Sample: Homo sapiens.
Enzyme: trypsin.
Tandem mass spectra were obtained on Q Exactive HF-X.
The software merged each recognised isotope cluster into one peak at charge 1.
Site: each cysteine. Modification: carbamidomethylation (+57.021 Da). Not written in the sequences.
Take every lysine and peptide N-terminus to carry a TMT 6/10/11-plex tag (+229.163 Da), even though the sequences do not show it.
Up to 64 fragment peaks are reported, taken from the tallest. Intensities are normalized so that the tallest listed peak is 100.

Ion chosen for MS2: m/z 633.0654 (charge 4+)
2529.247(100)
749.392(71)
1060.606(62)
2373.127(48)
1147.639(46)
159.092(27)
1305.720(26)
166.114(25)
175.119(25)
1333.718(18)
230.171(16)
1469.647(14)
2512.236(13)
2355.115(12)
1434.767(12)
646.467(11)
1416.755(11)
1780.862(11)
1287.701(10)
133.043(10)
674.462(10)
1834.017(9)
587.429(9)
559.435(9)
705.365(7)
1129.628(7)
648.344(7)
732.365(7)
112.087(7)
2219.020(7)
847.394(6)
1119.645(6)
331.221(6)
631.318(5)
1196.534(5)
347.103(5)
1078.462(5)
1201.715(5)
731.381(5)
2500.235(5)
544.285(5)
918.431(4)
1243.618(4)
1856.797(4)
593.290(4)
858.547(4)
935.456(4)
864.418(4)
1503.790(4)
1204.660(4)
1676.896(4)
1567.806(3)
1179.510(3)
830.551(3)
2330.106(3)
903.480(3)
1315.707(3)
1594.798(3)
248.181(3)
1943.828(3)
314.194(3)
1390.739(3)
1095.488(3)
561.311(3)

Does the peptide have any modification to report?
Negative.

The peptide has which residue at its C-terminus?
That is arginine (R).

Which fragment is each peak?
- 175.12: y1 +R
- 331.22: y2 +R
- 166.11: y2 2+
- 561.31: y4 +TE
- 648.34: y5 +S
- 749.39: y6 +T
- 864.42: y7 +D
- 935.46: y8 +A
- 1095.49: y9 +C
- 1196.53: y10 +T
- 1469.65: y12 +SW
- 587.43: b1 +K
- 674.46: b2 +S
- 858.55: b4 +PS
- 1060.61: b6 +SD
- 1147.64: b7 +S
- 1333.72: b8 +W
- 1434.77: b9 +T
- 1594.80: b10 +C
- 1780.86: b12 +AD
- 2355.12: b17
- 314.19: y2-NH3
- 544.29: y4-NH3
- 631.32: y5-NH3
- 731.38: y6-H2O
- 732.37: y6-NH3
- 847.39: y7-NH3
- 918.43: y8-NH3
- 1078.46: y9-NH3
- 1179.51: y10-NH3
- 1129.63: b7-H2O
- 1315.71: b8-H2O
- 1416.76: b9-H2O
- 559.44: a1
- 646.47: a2
- 830.55: a4
- 1119.65: a7
- 1305.72: a8
- 2529.25: p
- 347.10: int(CAD)
- 112.09: Imm-R-NH3
- 133.04: Imm-C(cam)
- 159.09: Imm-W
- 230.17: whole tag

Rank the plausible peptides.
KSPSSDSWTCADTSTERR - firm

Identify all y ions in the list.
y1, y2, y4, y5, y6, y7, y8, y9, y10 and y12.

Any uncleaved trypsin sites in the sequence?
2; cleavage was missed after K1 and R17.